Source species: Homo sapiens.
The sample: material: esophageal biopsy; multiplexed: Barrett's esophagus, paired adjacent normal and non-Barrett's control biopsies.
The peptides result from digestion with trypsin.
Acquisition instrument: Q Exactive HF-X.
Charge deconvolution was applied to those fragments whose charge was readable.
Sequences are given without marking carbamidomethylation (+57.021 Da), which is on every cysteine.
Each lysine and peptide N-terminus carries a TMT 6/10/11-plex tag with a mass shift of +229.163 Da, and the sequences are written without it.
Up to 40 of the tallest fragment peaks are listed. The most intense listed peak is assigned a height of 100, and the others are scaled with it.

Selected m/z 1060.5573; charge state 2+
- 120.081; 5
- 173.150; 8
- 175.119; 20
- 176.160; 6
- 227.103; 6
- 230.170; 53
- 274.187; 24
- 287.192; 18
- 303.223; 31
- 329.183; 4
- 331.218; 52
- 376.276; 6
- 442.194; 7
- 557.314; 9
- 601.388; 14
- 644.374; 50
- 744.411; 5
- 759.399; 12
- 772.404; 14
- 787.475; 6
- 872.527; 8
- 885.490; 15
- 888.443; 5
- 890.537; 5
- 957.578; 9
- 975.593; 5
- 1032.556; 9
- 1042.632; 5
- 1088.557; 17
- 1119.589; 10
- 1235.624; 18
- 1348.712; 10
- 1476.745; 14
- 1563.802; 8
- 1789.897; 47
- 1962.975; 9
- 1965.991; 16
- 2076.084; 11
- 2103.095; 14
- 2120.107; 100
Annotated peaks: 175.12 [y1], 274.19 [y2], 644.37 [y5], 759.40 [y6], 888.44 [y7], 1088.56 [y9], 1235.62 [y10], 1348.71 [y11], 1563.80 [y13], 1789.90 [y15], 331.22 [b1], 557.31 [b3], 772.40 [b5], 885.49 [b6], 1032.56 [b7], 1119.59 [b8], 1476.75 [b11], 303.22 [a1], 744.41 [a5], 2120.11 [precursor], 227.10 [internal PE], 329.18 [internal SQL], 442.19 [internal PESQ], 120.08 [immonium F], 230.17 [cleaved tag]
Best hit: TPESQLFSIEDIQEVR, 99%
Modified residues: only the fixed ones | Elemental formula: C90[13C]4H151N22[15N]O32 | Error: +0.0 ppm | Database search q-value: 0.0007 | Neutral mass: 2119.100 Da | Order not shown by the fragments: P2-E3, S4-Q5, I12-E14